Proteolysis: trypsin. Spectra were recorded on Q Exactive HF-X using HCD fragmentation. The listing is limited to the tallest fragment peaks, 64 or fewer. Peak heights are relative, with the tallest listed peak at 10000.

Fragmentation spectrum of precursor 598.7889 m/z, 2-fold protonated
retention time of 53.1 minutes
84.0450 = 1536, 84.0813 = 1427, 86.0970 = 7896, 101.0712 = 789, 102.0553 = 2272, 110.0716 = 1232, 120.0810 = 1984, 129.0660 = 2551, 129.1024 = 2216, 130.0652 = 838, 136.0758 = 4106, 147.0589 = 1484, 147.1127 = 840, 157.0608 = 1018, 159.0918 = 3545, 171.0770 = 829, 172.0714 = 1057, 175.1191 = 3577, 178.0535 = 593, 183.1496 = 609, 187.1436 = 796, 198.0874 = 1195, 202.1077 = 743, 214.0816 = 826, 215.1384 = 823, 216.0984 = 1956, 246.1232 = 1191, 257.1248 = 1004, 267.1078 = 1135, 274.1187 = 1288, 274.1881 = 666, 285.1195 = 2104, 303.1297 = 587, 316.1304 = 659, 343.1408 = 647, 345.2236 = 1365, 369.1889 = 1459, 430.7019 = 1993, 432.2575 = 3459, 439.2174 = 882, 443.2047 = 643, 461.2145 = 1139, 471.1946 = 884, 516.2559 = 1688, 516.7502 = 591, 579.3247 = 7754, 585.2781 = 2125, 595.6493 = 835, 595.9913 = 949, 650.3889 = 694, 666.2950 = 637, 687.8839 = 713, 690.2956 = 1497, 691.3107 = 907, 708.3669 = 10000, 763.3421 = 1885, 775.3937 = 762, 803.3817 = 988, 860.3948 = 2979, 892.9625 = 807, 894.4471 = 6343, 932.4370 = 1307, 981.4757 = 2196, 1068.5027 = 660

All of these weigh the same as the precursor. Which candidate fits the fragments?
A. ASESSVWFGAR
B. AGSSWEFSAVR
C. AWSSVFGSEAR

The answer is B, AGSSWEFSAVR. The b and y ions that match come to 1 for A, 12 for B and 1 for C.

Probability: 0.99
Peak labels: {"Imm-E-H2O": 84.0450, "a(2)": 101.0712, "Imm-E": 102.0553, "Imm-F": 120.0810, "b(2)": 129.0660, "Imm-W": 159.0918, "y(1)": 175.1191, "b(3)-H2O": 198.0874, "b(3)": 216.0984, "int. SW-CO": 246.1232, "int. SW": 274.1187, "y(2)": 274.1881, "b(4)-H2O": 285.1195, "b(4)": 303.1297, "int. WE": 316.1304, "y(3)": 345.2236, "y(4)": 432.2575, "y(7)-NH3++": 439.2174, "b(5)-H2O": 471.1946, "y(5)": 579.3247, "y(6)": 708.3669, "y(7)": 894.4471, "y(8)": 981.4757, "y(9)": 1068.5027}